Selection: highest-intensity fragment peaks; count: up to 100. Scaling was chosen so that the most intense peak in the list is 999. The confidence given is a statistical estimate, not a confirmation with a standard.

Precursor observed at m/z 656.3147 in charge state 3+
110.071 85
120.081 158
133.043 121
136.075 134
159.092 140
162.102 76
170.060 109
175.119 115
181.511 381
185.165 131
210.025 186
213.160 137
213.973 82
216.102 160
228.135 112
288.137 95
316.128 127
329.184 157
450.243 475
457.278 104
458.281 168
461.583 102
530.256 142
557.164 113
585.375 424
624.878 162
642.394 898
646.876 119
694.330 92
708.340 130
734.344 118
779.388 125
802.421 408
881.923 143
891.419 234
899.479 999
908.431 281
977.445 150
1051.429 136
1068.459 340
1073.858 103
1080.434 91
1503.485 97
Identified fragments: y8+ at 899.479; y6+ at 642.394; y8++ at 450.243; y5+ at 585.375; y7+ at 802.421; b9+ at 1068.459; b8+ at 908.431; y16-H2O++ at 881.923; y9++ at 530.256; imm(W) at 159.092; b6+ at 708.340; b2+ at 316.128; b7+ at 779.388; imm(C(cam)) at 133.043; y13++ at 734.344; y1+ at 175.119; a2+ at 288.137; imm(H) at 110.071
First choice: WEALHAAEC[+57.0215]PC[+57.0215]GPSLIR, probability 99%
Modified residues: carbamidomethylation on C9 and carbamidomethylation on C11
Calculated monoisotopic mass: 1965.9189 Da
Precursor error: +1.7 ppm
Explained intensity: 60%
From protein: Holocytochrome c-type synthase (HCCS, P53701)

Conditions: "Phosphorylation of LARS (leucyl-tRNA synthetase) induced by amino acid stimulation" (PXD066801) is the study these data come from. Organism of origin: Homo sapiens. Conditions of this sample: strain: HEK293T; material: cells; genotype: overexpression of FLAG-tagged LARS; extract: anti-FLAG affinity purification, in-gel digest of LARS band. Proteins were digested with trypsin. The measurements were made on Orbitrap Eclipse.